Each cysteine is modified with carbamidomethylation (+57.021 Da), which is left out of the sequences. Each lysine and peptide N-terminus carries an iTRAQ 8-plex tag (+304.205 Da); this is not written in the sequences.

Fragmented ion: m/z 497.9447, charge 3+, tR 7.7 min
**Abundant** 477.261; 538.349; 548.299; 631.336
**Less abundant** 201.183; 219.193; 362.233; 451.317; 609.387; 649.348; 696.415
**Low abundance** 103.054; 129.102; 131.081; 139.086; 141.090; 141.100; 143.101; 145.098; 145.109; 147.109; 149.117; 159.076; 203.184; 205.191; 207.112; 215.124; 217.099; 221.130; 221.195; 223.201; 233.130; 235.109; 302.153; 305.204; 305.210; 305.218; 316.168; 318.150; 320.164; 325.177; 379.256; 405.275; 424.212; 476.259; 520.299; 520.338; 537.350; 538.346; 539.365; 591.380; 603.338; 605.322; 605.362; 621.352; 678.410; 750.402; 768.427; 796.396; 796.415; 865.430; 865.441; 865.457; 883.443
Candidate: GDATFSASK, 99%
Modifications: only the fixed ones
Calculated mass: 1490.8190 Da
Mass error: -4.5 ppm
Share of listed intensity explained: 66%
Termini: one end was not made by the enzyme
Fragment ions:
* 477.261 = b2
* 631.336 = b4-H2O
* 548.299 = b3
* 538.349 = y2
* 649.348 = b4
* 451.317 = y1
* 696.415 = y4
* 609.387 = y3
* 362.233 = b1
* 217.099 = FS-H2O internal
* 131.081 = SA-CO internal
* 621.352 = a4
* 520.299 = a3
* 159.076 = SA internal
* 796.415 = b5
* 305.210 = cleaved tag
* 678.410 = y4-H2O
* 207.112 = FS-CO internal
* 235.109 = FS internal
* 865.441 = b6-H2O
* 883.443 = b6
* 591.380 = y3-H2O
* 520.338 = y2-H2O

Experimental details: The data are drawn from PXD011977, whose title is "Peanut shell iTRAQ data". The sample was obtained from Arachis hypogaea. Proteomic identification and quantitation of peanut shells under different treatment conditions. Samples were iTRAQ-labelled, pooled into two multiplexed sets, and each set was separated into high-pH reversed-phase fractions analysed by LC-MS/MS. The sample: run type: fraction series; material: shell; extract: high-pH reversed-phase peptide fraction; itraq channels: mixed treatment conditions. Proteolysis was carried out with trypsin. The instrument was TripleTOF 5600.